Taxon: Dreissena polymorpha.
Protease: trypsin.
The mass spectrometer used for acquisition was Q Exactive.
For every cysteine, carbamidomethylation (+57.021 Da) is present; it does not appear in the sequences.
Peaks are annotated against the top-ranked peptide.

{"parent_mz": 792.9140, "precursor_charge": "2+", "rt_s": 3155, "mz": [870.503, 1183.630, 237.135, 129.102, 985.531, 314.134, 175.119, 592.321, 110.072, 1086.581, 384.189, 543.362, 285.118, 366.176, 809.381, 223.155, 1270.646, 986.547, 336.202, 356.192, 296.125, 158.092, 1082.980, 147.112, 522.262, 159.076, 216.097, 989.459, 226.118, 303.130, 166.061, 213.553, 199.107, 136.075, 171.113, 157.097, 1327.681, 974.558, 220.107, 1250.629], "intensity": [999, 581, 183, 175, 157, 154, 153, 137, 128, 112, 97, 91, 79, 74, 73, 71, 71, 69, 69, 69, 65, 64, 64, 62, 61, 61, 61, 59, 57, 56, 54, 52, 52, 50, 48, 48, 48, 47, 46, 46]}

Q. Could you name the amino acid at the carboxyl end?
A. It is arginine (R).

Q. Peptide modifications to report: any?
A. None to report.

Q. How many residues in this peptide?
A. It contains 16 residues.

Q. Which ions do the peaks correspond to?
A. y_1 (175.119) | y_5 (543.362) | y_8 (870.503) | y_9 (985.531) | y_10 (1086.581) | y_11 (1183.630) | y_11 2+ (592.321) | y_13 (1327.681) | b_2 (157.097) | y_1-NH3 (158.092) | b_5-H2O (384.189) | a_2 (129.102) | internal-GT (159.076) | internal-PT-CO (171.113) | internal-PT (199.107) | internal-GTG (216.097) | internal-PTD-H2O (296.125) | internal-GTGS (303.130) | internal-PTD (314.134)

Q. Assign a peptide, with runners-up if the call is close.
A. VGTGSPTDPTEAALIR (prob. 99%)

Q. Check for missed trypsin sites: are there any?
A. Missed cleavages: none.

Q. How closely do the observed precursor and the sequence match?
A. Theoretical m/z = 792.9150, thus error = -1.3 ppm.

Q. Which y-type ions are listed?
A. y1, y5, y8, y9, y10, y11 and y13.